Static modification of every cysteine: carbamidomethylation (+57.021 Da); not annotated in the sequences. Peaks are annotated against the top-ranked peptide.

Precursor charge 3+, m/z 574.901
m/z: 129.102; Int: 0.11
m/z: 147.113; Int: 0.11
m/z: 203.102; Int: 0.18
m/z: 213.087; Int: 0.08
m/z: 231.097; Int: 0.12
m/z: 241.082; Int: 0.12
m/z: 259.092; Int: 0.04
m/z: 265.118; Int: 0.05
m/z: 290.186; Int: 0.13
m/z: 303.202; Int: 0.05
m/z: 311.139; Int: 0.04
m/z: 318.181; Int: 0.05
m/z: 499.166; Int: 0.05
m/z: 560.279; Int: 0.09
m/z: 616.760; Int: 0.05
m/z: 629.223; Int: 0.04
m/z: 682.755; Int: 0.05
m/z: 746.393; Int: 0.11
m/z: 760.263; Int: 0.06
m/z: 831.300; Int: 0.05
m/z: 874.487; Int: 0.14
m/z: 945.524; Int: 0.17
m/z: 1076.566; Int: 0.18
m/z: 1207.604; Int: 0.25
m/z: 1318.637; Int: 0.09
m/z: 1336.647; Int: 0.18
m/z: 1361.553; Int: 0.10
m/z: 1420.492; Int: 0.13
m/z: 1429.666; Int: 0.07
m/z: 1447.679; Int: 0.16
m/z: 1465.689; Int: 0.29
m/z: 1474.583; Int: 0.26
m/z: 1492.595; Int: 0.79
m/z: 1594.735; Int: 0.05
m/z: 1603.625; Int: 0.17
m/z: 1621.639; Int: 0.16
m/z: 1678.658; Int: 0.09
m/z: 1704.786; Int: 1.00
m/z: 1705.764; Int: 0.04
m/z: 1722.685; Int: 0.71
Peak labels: 147.113 = y1+, 303.202 = y3+, 616.760 = y11++, 1361.553 = y12+, 1492.595 = y13+, 1621.639 = y14+, 231.097 = b2+, 1420.492 = b12+, 129.102 = y1-H2O+, 1474.583 = y13-H2O+, 1603.625 = y14-H2O+, 213.087 = b2-H2O+, 203.102 = a2+, 1722.685 = parent+
Candidate: TEMEDLMSSKDDVGK and a calcium ion in place of two protons (+37.947 Da), position not fixed by the fragments
How sure: uncertain
Competing matches: none
Measured neutral mass: 1721.681 Da

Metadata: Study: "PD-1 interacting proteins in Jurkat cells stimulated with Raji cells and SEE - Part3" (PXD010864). Biological source: Homo sapiens. The sample: strain: Jurkat T cells with Raji B cells; material: cell lysate; extract: Strep-Tactin affinity purification of PD-1 complexes. Digested with trypsin. Data were collected on Orbitrap Fusion Lumos. Charge deconvolution was applied to those fragments whose charge was readable.